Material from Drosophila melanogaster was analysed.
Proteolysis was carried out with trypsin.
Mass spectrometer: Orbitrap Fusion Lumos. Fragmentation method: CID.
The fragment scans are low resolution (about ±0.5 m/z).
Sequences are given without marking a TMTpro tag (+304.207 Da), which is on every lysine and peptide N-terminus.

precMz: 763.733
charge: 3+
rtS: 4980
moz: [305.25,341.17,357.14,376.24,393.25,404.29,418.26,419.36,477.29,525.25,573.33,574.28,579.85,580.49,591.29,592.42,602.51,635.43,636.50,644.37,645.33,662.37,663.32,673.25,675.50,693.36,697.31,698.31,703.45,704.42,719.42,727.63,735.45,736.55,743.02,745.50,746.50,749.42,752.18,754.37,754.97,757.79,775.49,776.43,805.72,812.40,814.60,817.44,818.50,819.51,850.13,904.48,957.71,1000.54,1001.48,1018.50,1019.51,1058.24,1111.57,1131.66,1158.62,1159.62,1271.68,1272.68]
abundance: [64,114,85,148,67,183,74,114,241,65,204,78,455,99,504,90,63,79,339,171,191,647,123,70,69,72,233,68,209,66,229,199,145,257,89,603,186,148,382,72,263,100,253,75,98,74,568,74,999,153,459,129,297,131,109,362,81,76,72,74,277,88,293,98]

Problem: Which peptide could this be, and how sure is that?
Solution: VWLDPNEINEIANTNSR
Confidence: high, 99%

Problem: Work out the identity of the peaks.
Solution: [(376.24, "y3"), (404.29, "b1"), (477.29, "y4"), (573.33, "y5-H2O or b2-NH3"), (579.85, "b7^2"), (591.29, "y5"), (592.42, "y5 13C"), (636.50, "b8^2"), (644.37, "y6-H2O"), (645.33, "y6-NH3"), (662.37, "y6"), (663.32, "y6 13C"), (675.50, "a3"), (693.36, "b9^2"), (703.45, "b3"), (704.42, "b3 13C"), (736.55, "y13^2"), (775.49, "y7"), (776.43, "y7 13C"), (814.60, "b11^2"), (818.50, "b4"), (819.51, "b4 13C"), (850.13, "b12^2"), (904.48, "y8"), (957.71, "b14^2"), (1000.54, "y9-H2O"), (1018.50, "y9"), (1019.51, "y9 13C"), (1058.24, "b16^2"), (1131.66, "y10"), (1158.62, "b7"), (1159.62, "b7 13C"), (1271.68, "b8"), (1272.68, "b8 13C")]

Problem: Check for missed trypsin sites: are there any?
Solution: None were missed.

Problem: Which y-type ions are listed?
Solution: y3, y4, y5, y6, y7, y8, y9, y10 and y13.

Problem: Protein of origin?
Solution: Large ribosomal subunit protein eL19 (RpL19, P36241), residues 22 to 38.

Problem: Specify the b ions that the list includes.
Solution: b1, b3, b4, b7, b8, b9, b11, b12, b14 and b16.